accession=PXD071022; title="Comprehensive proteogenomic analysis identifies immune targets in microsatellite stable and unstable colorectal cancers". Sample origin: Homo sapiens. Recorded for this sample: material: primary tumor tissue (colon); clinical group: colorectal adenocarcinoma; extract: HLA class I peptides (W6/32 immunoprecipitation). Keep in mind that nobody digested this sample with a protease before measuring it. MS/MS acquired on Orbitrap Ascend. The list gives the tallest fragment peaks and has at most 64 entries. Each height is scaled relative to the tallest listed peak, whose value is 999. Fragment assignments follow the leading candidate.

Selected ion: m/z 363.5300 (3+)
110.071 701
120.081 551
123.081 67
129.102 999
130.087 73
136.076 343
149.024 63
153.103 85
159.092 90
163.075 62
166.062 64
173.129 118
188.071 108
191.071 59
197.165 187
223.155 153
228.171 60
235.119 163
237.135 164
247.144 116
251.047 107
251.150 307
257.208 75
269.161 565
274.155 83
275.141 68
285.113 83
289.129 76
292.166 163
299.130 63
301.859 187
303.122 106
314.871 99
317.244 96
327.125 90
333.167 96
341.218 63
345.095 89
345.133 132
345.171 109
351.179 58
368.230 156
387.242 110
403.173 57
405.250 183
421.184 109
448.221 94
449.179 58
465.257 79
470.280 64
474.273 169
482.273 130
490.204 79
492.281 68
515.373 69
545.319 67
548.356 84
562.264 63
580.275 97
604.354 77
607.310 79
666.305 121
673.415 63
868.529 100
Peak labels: 110.07 -> imm(H), 136.08 -> imm(Y), 251.15 -> y2-H2O, 269.16 -> y2, 274.16 -> b2-H2O, 275.14 -> b2-NH3, 292.17 -> b2, 351.18 -> int(NVH), 368.23 -> y3, 387.24 -> b3-H2O, 405.25 -> b3, 474.27 -> b4-H2O, 482.27 -> y4, 492.28 -> b4, 580.28 -> y5-NH3, 607.31 -> b5
Possible identities: {"KYLSDNVHL": "very high"}
Mods: none | Intensity explained: 36% | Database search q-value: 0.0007 | Protein: Hsp90 co-chaperone Cdc37 (CDC37, Q16543) | Position in protein: 173-181 | Neutral mass: 1087.568 Da